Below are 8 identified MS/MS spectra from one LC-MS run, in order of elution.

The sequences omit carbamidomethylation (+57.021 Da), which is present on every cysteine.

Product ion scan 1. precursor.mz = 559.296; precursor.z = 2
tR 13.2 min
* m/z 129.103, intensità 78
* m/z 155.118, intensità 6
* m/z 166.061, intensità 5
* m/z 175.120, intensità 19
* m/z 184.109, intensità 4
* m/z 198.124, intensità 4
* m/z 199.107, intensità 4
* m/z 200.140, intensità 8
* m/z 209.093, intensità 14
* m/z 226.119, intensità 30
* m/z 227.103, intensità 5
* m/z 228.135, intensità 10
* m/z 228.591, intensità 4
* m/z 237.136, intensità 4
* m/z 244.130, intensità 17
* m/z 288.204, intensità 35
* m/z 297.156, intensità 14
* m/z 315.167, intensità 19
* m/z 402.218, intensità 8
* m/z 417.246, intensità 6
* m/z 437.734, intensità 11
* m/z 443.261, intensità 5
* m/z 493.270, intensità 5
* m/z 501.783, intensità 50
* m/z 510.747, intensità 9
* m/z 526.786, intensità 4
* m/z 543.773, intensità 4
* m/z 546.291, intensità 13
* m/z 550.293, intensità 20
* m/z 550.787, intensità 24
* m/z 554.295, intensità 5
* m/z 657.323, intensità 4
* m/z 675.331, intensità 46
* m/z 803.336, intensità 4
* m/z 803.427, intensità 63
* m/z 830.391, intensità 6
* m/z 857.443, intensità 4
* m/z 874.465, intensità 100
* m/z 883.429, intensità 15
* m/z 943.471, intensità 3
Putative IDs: {"DKAKEEELR": 0.99}
Theoretical neutral mass: 1116.5775 Da
Observed mass: 1116.577 Da
Residues whose order the peaks leave open: none
Ion assignments: y1 = 175.120 | internal-KA = 200.140 | b2-H2O = 226.119 | b2-NH3 = 227.103 | b2 = 244.130 | y2 = 288.204 | b3-H2O = 297.156 | b3 = 315.167 | y6++ = 402.218 | y3 = 417.246 | y7++ = 437.734 | b4 = 443.261 | y8-NH3++ = 493.270 | y8++ = 501.783 | y4 = 546.291 | p-H2O++ = 550.293 | p-NH3++ = 550.787 | b5-H2O = 554.295 | y5-H2O = 657.323 | y5 = 675.331 | y6 = 803.427 | b7 = 830.391 | y7-NH3 = 857.443 | y7 = 874.465 | b8 = 943.471

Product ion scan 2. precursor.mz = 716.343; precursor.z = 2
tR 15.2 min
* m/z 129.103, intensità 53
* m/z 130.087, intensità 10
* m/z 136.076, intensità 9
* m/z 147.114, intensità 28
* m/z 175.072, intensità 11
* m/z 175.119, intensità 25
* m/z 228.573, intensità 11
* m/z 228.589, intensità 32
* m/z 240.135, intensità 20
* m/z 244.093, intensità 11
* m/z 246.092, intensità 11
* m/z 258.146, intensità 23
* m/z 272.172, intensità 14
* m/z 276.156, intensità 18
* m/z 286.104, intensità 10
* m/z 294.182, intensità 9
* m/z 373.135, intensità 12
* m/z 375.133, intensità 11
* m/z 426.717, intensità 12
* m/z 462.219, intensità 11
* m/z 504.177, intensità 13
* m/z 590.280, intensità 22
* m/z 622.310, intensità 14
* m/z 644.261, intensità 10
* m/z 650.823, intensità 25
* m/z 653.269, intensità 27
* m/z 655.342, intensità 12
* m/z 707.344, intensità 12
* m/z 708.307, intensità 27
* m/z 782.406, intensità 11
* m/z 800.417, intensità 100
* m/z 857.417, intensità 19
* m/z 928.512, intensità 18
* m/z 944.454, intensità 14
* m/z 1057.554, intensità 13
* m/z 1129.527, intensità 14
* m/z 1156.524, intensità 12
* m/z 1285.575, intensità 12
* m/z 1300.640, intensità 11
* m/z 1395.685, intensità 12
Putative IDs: {"MGGEEKPIGAGEEK": 0.99}
Theoretical neutral mass: 1430.6711 Da
Protein's organism: Homo sapiens
Observed mass: 1430.671 Da
Residues whose order the peaks leave open: P7-I8, G9-A10, G11-E12
Ion assignments: y1-H2O = 129.103 | y1-NH3 = 130.087 | y1 = 147.114 | internal-GGE = 244.093 | b3 = 246.092 | y2-H2O = 258.146 | y2 = 276.156 | internal-GGEE = 373.135 | b4 = 375.133 | y4 = 462.219 | b5 = 504.177 | y6 = 590.280 | y12++ = 622.310 | y13++ = 650.823 | p-H2O++ = 707.344 | y8-H2O = 782.406 | y8 = 800.417 | y9 = 928.512 | y10 = 1057.554 | b12 = 1156.524 | b13 = 1285.575 | y13 = 1300.640

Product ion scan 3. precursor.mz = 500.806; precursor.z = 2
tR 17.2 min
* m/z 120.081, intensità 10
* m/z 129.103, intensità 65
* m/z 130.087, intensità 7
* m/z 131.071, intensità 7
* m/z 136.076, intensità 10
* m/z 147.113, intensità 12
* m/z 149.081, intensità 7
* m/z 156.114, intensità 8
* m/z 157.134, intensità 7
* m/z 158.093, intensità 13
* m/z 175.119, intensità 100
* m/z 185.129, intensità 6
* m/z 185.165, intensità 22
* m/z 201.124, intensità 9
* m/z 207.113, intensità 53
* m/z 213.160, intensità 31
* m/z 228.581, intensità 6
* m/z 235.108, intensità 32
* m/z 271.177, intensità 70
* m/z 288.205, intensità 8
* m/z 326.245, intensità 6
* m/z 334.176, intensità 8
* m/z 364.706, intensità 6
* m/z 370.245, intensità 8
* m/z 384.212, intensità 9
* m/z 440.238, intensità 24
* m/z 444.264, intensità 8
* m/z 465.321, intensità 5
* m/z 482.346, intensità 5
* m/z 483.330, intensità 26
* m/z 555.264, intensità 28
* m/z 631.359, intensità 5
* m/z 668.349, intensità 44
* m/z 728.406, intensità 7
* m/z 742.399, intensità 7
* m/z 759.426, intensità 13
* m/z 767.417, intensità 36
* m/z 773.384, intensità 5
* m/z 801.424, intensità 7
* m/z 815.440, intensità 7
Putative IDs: {"IKQEEILK": 0.90}
Theoretical neutral mass: 999.5964 Da
Protein's organism: Homo sapiens
Observed mass: 999.597 Da
Residues whose order the peaks leave open: E4-L7
Ion assignments: y1-H2O = 129.103 | y1-NH3 = 130.087 | y1 = 147.113 | b3 = 370.245 | y7++ = 444.264 | y6-NH3 = 742.399 | y6 = 759.426

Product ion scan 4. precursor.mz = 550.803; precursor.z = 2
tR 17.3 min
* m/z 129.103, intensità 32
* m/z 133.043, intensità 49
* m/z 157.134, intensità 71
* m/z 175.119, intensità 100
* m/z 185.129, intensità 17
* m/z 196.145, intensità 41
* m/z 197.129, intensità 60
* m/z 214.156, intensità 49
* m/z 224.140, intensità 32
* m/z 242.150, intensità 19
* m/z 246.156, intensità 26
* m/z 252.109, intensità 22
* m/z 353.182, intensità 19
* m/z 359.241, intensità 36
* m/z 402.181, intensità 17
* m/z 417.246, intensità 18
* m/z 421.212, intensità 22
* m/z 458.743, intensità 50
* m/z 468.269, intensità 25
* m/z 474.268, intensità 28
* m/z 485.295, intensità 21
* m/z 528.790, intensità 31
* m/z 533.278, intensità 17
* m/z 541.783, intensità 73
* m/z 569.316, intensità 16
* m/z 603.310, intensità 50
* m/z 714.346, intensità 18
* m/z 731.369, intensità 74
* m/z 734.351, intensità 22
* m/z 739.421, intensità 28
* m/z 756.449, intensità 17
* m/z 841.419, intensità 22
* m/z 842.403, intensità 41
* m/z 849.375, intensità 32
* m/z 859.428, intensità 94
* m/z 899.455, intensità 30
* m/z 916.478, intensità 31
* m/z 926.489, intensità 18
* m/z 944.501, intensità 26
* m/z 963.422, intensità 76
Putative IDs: {"AICGLTPGRR": 0.99}
Theoretical neutral mass: 1099.5920 Da
Protein's organism: Homo sapiens
Observed mass: 1099.591 Da
Residues whose order the peaks leave open: A1-I2, L5-T6, P7-R9
Ion assignments: imm(C(cam)) = 133.043 | a2 = 157.134 | y1 = 175.119 | b2 = 185.129 | b4 = 402.181 | y8++ = 458.743 | y4-NH3 = 468.269 | y4 = 485.295 | y5-NH3 = 569.316 | y7-NH3 = 739.421 | y7 = 756.449 | y8-NH3 = 899.455 | y8 = 916.478 | b9 = 926.489

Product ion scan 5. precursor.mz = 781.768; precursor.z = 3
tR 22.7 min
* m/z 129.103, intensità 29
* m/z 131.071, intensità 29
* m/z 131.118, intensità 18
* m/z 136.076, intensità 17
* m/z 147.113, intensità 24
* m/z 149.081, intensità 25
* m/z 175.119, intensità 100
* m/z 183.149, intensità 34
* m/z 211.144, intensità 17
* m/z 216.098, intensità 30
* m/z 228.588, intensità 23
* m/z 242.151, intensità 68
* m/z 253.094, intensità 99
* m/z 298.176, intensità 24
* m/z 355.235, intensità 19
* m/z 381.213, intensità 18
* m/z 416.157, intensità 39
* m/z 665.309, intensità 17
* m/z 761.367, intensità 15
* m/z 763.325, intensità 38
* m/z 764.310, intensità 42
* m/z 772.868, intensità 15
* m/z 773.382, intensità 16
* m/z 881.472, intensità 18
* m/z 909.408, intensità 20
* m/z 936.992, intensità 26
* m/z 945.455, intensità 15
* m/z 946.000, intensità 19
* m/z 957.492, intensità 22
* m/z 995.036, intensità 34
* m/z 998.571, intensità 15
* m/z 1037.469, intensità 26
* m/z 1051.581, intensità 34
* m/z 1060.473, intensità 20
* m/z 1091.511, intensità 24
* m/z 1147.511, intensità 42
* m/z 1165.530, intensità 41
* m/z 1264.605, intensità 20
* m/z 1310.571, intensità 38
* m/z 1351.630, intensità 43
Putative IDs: {"LQIVQQEQQLHASNRPALAAK": 0.90}
Theoretical neutral mass: 2342.2819 Da
Protein's organism: Homo sapiens
Observed mass: 2342.282 Da
Residues whose order the peaks leave open: L1-Q2, V4-Q5, Q6-H11, A12-A20
Ion assignments: y1-H2O = 129.103 | y1 = 147.113 | b2 = 242.151 | b3 = 355.235 | y16++ = 881.472 | y17-NH3++ = 936.992 | y18++ = 995.036 | y10 = 998.571 | y19++ = 1051.581

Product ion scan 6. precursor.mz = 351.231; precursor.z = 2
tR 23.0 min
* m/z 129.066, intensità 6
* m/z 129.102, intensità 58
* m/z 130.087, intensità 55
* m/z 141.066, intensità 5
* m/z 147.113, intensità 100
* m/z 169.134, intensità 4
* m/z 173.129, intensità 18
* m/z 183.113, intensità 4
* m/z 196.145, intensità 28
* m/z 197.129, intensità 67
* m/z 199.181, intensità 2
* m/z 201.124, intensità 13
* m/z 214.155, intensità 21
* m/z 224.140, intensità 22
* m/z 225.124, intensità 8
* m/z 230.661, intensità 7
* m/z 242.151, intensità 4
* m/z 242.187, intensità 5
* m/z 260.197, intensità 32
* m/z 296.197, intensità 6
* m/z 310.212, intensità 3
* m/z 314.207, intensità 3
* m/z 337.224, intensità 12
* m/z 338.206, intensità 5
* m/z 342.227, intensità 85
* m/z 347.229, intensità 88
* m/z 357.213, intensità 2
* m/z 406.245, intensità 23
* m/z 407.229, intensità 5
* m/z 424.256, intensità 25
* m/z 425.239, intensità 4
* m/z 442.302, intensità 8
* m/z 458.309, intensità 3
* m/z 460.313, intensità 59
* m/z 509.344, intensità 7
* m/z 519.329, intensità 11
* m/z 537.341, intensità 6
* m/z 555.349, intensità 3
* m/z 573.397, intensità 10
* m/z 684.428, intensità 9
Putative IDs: {"LAGLSLK": 0.95}
Theoretical neutral mass: 700.4483 Da
Observed mass: 700.447 Da
Residues whose order the peaks leave open: L1-G3
Ion assignments: internal-AG = 129.066 | y1-H2O = 129.102 | y1-NH3 = 130.087 | y1 = 147.113 | internal-LS-CO = 173.129 | internal-LS-H2O = 183.113 | internal-LS = 201.124 | a3 = 214.155 | b3-H2O = 224.140 | y4++ = 230.661 | b3 = 242.151 | y2-H2O = 242.187 | y2 = 260.197 | internal-LSL-H2O = 296.197 | internal-LSL = 314.207 | b4-H2O = 337.224 | p-H2O++ = 342.227 | y3 = 347.229 | b5-H2O = 424.256 | y4-H2O = 442.302 | y4 = 460.313 | b6-H2O = 537.341 | b6 = 555.349

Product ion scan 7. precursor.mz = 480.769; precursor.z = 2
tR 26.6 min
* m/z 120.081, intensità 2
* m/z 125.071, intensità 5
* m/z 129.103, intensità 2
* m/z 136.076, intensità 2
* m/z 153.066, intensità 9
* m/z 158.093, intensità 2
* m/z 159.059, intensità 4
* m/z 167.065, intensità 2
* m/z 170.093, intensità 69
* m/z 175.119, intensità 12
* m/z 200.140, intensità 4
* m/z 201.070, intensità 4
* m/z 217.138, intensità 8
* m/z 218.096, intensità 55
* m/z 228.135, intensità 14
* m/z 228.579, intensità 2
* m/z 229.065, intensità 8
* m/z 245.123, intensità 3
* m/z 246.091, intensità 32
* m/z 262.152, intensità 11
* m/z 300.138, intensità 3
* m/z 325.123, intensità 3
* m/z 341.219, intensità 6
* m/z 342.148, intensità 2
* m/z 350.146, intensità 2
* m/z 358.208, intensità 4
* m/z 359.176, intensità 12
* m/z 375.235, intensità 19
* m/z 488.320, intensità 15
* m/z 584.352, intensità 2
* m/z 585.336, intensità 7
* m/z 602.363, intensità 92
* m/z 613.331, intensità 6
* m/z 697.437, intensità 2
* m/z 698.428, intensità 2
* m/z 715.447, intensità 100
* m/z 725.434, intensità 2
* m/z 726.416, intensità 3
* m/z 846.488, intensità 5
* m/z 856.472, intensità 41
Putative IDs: {"NMINIISR": 0.99}
Theoretical neutral mass: 959.5222 Da
Protein's organism: Homo sapiens
Observed mass: 959.523 Da
Residues whose order the peaks leave open: none
Ion assignments: y1-NH3 = 158.093 | y1 = 175.119 | internal-IN-CO = 200.140 | a2 = 218.096 | internal-IN = 228.135 | b2-NH3 = 229.065 | y2-NH3 = 245.123 | b2 = 246.091 | y2 = 262.152 | internal-INI = 341.219 | b3-NH3 = 342.148 | y3-NH3 = 358.208 | b3 = 359.176 | y3 = 375.235 | y4 = 488.320 | y5-H2O = 584.352 | y5-NH3 = 585.336 | y5 = 602.363 | y6-H2O = 697.437 | y6-NH3 = 698.428 | y6 = 715.447 | y7 = 846.488

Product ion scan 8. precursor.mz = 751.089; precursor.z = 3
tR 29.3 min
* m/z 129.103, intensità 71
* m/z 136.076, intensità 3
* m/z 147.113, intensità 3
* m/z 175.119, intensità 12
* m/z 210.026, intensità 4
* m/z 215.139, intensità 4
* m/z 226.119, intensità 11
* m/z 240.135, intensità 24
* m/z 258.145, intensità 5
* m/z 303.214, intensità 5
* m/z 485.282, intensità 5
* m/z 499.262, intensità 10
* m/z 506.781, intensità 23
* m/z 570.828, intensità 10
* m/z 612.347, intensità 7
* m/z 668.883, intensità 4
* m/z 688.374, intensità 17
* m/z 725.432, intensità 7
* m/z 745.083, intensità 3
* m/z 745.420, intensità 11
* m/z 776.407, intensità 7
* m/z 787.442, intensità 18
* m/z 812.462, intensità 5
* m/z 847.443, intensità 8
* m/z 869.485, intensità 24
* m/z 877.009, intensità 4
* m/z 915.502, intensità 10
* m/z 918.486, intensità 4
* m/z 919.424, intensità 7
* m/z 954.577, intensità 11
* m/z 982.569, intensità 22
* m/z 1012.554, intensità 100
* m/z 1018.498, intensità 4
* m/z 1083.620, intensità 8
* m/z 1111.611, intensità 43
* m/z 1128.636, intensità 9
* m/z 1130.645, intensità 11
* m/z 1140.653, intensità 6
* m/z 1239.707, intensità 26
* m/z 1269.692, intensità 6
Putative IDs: {"RVQDILSGIEKPQVSNIQAR": 0.99}
Theoretical neutral mass: 2250.2444 Da
Protein's organism: Homo sapiens
Observed mass: 2250.245 Da
Residues whose order the peaks leave open: R1-D4, S15-A19
Ion assignments: y1 = 175.119 | internal-PQ = 226.119 | internal-EK-H2O = 240.135 | internal-EK = 258.145 | b4 = 499.262 | y9++ = 506.781 | y10++ = 570.828 | b5 = 612.347 | b12++ = 668.883 | y6 = 688.374 | b6 = 725.432 | p-H2O+++ = 745.083 | p-NH3+++ = 745.420 | y7 = 787.442 | b7 = 812.462 | b8 = 869.485 | y16++ = 877.009 | y8 = 915.502 | a9 = 954.577 | b9 = 982.569 | y9 = 1012.554 | a10 = 1083.620 | b10 = 1111.611 | y10 = 1140.653 | b11 = 1239.707 | y11 = 1269.692

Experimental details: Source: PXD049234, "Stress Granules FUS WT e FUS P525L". The sample derives from Homo sapiens. The study characterises the protein content of stress granules in a neural human cell model carrying wild-type FUS or the ALS-linked FUS P525L mutant. Stress granules induced by arsenite were immunoprecipitated through GFP-tagged G3BP1, with beads-only controls, in triplicate. Conditions of this sample: material: stress granule immunoprecipitate; genotype: FUS wild type; treatment: anti-GFP pull-down (GFP-G3BP1); stress: sodium arsenite 0.5 mM. Protease: trypsin. MS2 spectra: HCD, acquired on Orbitrap Exploris 480.